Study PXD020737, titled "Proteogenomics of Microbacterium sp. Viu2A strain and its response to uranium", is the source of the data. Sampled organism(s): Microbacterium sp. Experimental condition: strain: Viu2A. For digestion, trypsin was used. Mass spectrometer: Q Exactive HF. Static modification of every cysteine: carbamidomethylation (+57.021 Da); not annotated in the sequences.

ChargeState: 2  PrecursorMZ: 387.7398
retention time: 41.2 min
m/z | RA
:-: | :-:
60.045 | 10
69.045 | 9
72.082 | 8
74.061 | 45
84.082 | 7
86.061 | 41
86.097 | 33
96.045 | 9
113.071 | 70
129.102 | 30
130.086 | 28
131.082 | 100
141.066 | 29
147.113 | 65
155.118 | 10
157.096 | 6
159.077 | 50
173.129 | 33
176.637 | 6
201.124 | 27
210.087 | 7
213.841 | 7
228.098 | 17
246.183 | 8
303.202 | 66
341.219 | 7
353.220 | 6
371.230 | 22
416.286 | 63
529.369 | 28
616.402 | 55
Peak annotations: y1 at 147.113, y2 at 246.183, y3 at 303.202, y4 at 416.286, y5 at 529.369, y6 at 616.402, b2 at 159.077, y1-H2O at 129.102, y1-NH3 at 130.086, b2-H2O at 141.066, b3-H2O at 228.098, a2 at 131.082, GV internal at 157.096, SL-CO internal at 173.129, SL internal at 201.124, SLLG internal at 371.230, imm. S at 60.045, imm. V at 72.082, imm. T at 74.061, imm. K-NH3 at 84.082, imm. L/I at 86.097
What it could be:
- GTSLLGVK (prob. 99%)
PTMs: none; Molecular formula: C34H63N9O11; Monoisotopic mass: 773.4647 Da; Matched intensity: 81%; Cleavages seen: 6 of 7; Measured neutral mass: 773.465 Da; Order not shown by the fragments: G1-T2